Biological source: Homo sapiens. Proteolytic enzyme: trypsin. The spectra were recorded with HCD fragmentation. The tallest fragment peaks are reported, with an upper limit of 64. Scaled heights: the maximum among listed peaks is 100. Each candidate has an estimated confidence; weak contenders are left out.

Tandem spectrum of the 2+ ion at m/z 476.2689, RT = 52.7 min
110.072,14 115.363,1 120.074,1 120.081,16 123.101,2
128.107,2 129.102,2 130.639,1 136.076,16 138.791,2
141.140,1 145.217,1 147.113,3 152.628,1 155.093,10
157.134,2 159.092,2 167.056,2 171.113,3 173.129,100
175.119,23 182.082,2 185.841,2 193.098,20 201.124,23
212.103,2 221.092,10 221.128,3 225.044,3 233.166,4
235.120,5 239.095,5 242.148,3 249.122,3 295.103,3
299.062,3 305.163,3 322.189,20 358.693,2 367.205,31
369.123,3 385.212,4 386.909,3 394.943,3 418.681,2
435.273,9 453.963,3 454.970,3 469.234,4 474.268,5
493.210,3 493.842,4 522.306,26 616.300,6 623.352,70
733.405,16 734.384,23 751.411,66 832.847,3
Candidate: SLQTSLFR
Conf.: 0.99
Theoretical neutral mass: 950.5185 Da | Precursor mass error: +5.0 ppm | Intensity explained: 70% | Backbone bonds with an ion: 6 of 7 | Protein match: Two pore channel protein 2 (TPCN2, Q8NHX9) | Position in protein: 322-329 | Protein's organism: Homo sapiens | Residues whose order the peaks leave open: S1-L2
Annotated peaks:
110.072,14 [none] 115.363,1 [none] 120.074,1 [none] 120.081,16 [immonium F] 123.101,2 [none]
128.107,2 [none] 129.102,2 [none] 130.639,1 [none] 136.076,16 [none] 138.791,2 [none]
141.140,1 [none] 145.217,1 [none] 147.113,3 [none] 152.628,1 [none] 155.093,10 [none]
157.134,2 [none] 159.092,2 [none] 167.056,2 [none] 171.113,3 [none] 173.129,100 [a2]
175.119,23 [y1] 182.082,2 [none] 185.841,2 [none] 193.098,20 [none] 201.124,23 [b2]
212.103,2 [none] 221.092,10 [none] 221.128,3 [none] 225.044,3 [none] 233.166,4 [none]
235.120,5 [none] 239.095,5 [none] 242.148,3 [internal LQ] 249.122,3 [none] 295.103,3 [none]
299.062,3 [none] 305.163,3 [y2-17] 322.189,20 [y2] 358.693,2 [none] 367.205,31 [y6-18(2+)]
369.123,3 [none] 385.212,4 [none] 386.909,3 [none] 394.943,3 [none] 418.681,2 [none]
435.273,9 [y3] 453.963,3 [none] 454.970,3 [none] 469.234,4 [none] 474.268,5 [none]
493.210,3 [none] 493.842,4 [none] 522.306,26 [y4] 616.300,6 [none] 623.352,70 [y5]
733.405,16 [y6-18] 734.384,23 [y6-17] 751.411,66 [y6] 832.847,3 [none]